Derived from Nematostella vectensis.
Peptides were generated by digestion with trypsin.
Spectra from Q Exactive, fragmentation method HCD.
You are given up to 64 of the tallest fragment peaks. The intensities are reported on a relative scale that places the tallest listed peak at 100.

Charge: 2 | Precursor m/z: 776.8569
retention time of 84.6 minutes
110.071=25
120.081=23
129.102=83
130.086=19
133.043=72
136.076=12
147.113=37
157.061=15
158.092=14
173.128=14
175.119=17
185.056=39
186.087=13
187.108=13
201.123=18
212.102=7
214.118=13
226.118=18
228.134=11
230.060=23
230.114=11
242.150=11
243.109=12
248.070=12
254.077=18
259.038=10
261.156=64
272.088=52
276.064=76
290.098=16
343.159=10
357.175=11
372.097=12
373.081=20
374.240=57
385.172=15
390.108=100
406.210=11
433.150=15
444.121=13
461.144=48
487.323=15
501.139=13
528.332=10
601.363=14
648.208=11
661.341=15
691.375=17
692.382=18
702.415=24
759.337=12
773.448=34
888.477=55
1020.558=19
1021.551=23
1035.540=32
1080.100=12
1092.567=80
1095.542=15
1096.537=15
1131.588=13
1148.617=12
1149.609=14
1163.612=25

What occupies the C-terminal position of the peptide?
K (lysine).

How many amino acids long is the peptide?
It contains 14 residues.

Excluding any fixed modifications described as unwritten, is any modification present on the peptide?
Yes, the peptide carries carbamidomethylation on C1.

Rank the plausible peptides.
* C[+57.0215]DNAGFDATNILNK - 99%

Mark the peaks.
Imm-F 120.081, y1-H2O 129.102, y1-NH3 130.086, a1 133.043, y1 147.113, internal-NA-CO 158.092, internal-NA 186.087, internal-NI 228.134, internal-NAG 243.109, a2 248.070, y2 261.156, b2 276.064, b3-H2O 372.097, b3-NH3 373.081, y3 374.240, b3 390.108, a4 433.150, b4-NH3 444.121, b4 461.144, y4 487.323, b5-NH3 501.139, y5 601.363, b6-NH3 648.208, y6 702.415, y7 773.448, y8 888.477, y9 1035.540, y10 1092.567, y11 1163.612

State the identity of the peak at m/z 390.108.
Identity of m/z 390.108: b3 - the first 3 residues (CDN), charge 1+.

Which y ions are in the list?
y1, y2, y3, y4, y5, y6, y7, y8, y9, y10 and y11.